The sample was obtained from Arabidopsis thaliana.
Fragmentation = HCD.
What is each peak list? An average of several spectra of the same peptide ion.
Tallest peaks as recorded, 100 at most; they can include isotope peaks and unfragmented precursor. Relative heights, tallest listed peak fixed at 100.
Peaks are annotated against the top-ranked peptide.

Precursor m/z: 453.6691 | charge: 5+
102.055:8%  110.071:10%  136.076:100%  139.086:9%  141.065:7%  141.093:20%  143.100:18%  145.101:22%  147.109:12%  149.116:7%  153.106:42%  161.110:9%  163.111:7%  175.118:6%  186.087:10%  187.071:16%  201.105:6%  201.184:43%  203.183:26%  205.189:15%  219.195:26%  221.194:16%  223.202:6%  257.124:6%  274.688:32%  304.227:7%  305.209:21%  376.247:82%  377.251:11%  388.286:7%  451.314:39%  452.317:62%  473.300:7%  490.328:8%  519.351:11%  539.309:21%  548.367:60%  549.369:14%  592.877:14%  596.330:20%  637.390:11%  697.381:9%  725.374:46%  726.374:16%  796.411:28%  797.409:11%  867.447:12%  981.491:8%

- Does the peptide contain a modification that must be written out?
  Yes - an iTRAQ 8-plex tag on the N-terminus, an iTRAQ 8-plex tag on K11 and an iTRAQ 8-plex tag on K13.

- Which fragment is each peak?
  E immonium (102.055), Y immonium (136.076), internal AN (186.087), internal GE (187.071), internal AAN (257.124), y2++ (274.688), tag ion (305.209), b1 (376.247), b1 13C (377.251), y1 (451.314), internal GK(+304.21) (490.328), y4++ (519.351), b2 (539.309), y2 (548.367), y2 13C (549.369), y5++ (592.877), b3 (596.330), internal FGK(+304.21) (637.390), a4 (697.381), b4 (725.374), b4 13C (726.374), b5 (796.411), b5 13C (797.409), b6 (867.447), b7 (981.491)

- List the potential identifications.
  (+304.21)-AYGEAANVFGK(+304.21)PK(+304.21) [0.99]